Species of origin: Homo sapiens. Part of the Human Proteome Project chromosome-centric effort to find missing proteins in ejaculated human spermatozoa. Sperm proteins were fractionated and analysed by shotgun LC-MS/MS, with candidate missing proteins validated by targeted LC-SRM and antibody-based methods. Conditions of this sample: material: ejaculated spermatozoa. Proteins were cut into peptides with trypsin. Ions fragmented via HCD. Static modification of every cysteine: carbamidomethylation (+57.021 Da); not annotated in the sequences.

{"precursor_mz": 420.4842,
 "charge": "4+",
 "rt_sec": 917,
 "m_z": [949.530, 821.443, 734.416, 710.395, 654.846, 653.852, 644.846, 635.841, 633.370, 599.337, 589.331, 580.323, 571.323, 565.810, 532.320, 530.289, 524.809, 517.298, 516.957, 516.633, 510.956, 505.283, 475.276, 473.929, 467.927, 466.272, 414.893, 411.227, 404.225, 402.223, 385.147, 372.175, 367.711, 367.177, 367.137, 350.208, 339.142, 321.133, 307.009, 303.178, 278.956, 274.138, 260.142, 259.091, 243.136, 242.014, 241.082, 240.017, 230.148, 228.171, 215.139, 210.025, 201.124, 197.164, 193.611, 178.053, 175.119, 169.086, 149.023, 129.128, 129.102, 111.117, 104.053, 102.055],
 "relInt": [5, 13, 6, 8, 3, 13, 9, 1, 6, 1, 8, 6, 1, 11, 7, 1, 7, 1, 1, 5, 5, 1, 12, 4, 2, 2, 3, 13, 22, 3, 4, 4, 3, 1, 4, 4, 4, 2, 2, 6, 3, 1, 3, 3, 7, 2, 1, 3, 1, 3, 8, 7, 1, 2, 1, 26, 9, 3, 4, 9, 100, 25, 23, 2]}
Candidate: MKIEEVKSTTKTQR (99%)
Modifications: none
Chemical formula: C70H127N21O24S
Error: -0.4 ppm
Intensity explained: 48%
Bonds covered: 13 of 13
Organism: Homo sapiens
Order taken from the database: none
Peak identities: {"102.06": "imm(E)", "104.05": "imm(M)", "175.12": "y1", "193.61": "y3-H2O²⁺", "215.14": "int IE-CO", "228.17": "int VK", "230.15": "int TK", "241.08": "int EE-H2O", "243.14": "int IE", "259.09": "int EE", "260.14": "b2", "303.18": "y2", "350.21": "y9³⁺", "367.71": "y6²⁺", "372.18": "int IEE", "402.22": "y7-H2O²⁺", "404.23": "y3", "411.23": "y7²⁺", "466.27": "y8-H2O²⁺", "473.93": "y12³⁺", "475.28": "y8²⁺", "516.63": "y13³⁺", "524.81": "y9²⁺", "532.32": "y4", "580.32": "y10-H2O²⁺", "589.33": "y10²⁺", "633.37": "y5", "644.85": "y11-H2O²⁺", "653.85": "y11²⁺", "710.40": "y12²⁺", "734.42": "y6", "821.44": "y7"}